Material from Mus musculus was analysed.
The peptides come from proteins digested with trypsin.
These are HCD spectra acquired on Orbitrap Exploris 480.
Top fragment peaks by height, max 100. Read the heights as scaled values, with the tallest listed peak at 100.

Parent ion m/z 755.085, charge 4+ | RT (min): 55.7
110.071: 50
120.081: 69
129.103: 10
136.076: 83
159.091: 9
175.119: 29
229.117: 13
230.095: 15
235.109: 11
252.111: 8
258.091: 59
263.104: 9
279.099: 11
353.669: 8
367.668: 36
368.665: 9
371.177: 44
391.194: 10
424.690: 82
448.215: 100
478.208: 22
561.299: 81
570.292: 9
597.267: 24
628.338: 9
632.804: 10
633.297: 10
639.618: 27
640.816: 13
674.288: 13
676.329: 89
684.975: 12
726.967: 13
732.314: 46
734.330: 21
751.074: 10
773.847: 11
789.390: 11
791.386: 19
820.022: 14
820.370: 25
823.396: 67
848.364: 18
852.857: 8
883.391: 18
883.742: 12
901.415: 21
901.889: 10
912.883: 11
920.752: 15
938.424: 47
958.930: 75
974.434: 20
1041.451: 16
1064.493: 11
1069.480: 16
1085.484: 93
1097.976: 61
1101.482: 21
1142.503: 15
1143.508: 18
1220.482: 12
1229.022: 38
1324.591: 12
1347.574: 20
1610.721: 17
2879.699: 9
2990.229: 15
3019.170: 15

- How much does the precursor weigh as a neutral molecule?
  The m/z less the proton mass (1.00728), all multiplied by 4, is 3016.311 Da.

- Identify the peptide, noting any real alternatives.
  {"PC[+57.0215]IPEHNPYRPGYGYDYDFDLGTDR": "very strong, 99%"}

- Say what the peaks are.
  {"immonium H": 110.071, "immonium F": 120.081, "immonium Y": 136.076, "y1": 175.119, "DL internal": 229.117, "a2": 230.095, "DF-28 internal": 235.109, "HN internal": 252.111, "b2": 258.091, "DF internal": 263.104, "YD internal": 279.099, "b6^2": 367.668, "b3": 371.177, "y3": 391.194, "b7^2": 424.690, "y4": 448.215, "PEHN internal": 478.208, "y5": 561.299, "b5": 597.267, "b10^2": 632.804, "b16^3": 639.618, "y6": 676.329, "b18^3": 732.314, "b6": 734.330, "y7": 823.396, "b7": 848.364, "b15^2": 901.415, "y23^3": 920.752, "y8": 938.424, "b16^2": 958.930, "y18^2": 1085.484, "b18^2": 1097.976, "y9": 1101.482, "y19^2": 1142.503, "b20^2": 1229.022}

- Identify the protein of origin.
  A-kinase anchor protein 8 (Akap8, Q9DBR0), residues 138 to 162.

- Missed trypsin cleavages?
  Count: 0.